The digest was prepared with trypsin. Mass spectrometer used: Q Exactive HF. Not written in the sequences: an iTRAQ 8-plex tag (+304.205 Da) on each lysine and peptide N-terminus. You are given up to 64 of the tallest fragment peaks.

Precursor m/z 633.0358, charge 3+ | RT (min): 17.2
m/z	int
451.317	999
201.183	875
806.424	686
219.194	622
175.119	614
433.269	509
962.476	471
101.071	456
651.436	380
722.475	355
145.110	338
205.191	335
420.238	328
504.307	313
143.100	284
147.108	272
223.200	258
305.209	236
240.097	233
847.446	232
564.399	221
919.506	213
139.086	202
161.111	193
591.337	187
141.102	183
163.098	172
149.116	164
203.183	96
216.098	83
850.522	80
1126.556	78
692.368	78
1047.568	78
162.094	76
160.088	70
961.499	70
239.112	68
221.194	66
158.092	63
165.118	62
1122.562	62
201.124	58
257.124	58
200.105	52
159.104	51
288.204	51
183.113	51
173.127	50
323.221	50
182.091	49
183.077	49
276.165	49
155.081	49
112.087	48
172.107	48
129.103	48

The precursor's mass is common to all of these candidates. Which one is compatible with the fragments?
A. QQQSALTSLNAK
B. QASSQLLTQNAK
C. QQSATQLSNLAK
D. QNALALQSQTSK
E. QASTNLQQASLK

E fits best. Per candidate, the matched b and y ions number 3 for A, 6 for B, 2 for C, 2 for D and 11 for E.

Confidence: firm, 99%
Interpreted peaks: y1 +K (451.317) | y2 +L (564.399) | y3 +S (651.436) | y4 +A (722.475) | y5 +Q (850.522) | b1 +Q (433.269) | b2 +A (504.307) | b3 +S (591.337) | b5 +TN (806.424) | b6 +L (919.506) | b7 +Q (1047.568) | immonium Q (101.071) | intact tag (305.209)